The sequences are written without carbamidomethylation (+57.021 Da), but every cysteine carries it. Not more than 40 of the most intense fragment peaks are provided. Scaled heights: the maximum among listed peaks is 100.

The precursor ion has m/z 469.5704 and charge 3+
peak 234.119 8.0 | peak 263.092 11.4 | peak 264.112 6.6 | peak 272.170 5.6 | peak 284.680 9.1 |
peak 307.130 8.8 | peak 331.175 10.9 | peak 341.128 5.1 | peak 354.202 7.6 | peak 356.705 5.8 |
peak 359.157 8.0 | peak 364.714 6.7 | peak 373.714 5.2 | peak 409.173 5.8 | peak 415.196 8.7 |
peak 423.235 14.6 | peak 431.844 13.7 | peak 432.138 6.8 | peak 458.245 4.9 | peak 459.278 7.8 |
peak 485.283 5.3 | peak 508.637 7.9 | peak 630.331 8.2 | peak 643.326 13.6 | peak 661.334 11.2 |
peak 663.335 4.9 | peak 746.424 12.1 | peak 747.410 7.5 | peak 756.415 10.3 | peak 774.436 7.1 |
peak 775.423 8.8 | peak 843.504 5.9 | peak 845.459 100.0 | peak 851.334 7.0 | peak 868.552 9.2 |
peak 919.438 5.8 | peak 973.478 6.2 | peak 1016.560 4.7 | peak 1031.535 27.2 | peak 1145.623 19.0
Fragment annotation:
263.092 → y2 +DE
661.334 → b6
331.175 → b6^2+
774.436 → b7 +L
845.459 → b8 +A
423.235 → b8^2+
1031.535 → b9 +W
630.331 → b11^2+ +LD
643.326 → b6-H2O
756.415 → b7-H2O
415.196 → internal WLD
Putative peptide: LHHVSSLAWLDE
Reliability: high
Close rivals: none
Mods: none
Error: -6.8 ppm
Share of listed intensity explained: 50%
Backbone bonds with an ion: 6 of 11
From protein: WD repeat-containing protein 1 (Wdr1, Q5RKI0)
Residues: 576-587
Protein's organism: Rattus norvegicus
Residues the ladder does not order: L1-S6

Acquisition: Species: Rattus norvegicus. The sample: material: mesenteric artery; extract: anti-acetylated tubulin immunoprecipitation, trypsin and Glu-C digest. Cleavage enzyme: trypsin. Which instrument? timsTOF Pro. Fragment m/z values are singly charged equivalents where a charge could be assigned, and as recorded otherwise.